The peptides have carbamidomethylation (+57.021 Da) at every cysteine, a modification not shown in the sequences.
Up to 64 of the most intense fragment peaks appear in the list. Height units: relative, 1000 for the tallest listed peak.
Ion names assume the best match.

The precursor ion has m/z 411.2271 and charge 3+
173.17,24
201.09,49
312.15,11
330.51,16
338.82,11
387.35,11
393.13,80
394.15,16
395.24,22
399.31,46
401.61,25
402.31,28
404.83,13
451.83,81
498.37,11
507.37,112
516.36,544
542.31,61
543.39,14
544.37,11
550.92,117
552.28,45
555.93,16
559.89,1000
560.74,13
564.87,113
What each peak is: 173.17 a2; 201.09 b2; 395.24 y6(2+); 451.83 y7(2+); 507.37 y8-H2O(2+); 516.36 y8(2+); 550.92 y9-H2O(2+); 559.89 y9(2+)
Rank 1: ISELENDKRK
Posterior probability: 99%
Other possibilities: none found
Modifications: none
Formula: C51H90N16O19
Precursor error: +2.2 ppm
Cleavages seen: 4 of 9
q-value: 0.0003
Protein: ATP-dependent Clp protease ATP-binding subunit ClpL (clpL, Q99R88)
Protein positions: 339-348
Protein's organism: Staphylococcus aureus
Measured neutral mass: 1230.659 Da
Order not shown by the fragments: E5-K10

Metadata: The sample comes from Staphylococcus aureus subsp. aureus str. Newman. Digestion of the proteins employed trypsin. These are CID spectra. Fragment tolerance: 0.5 m/z.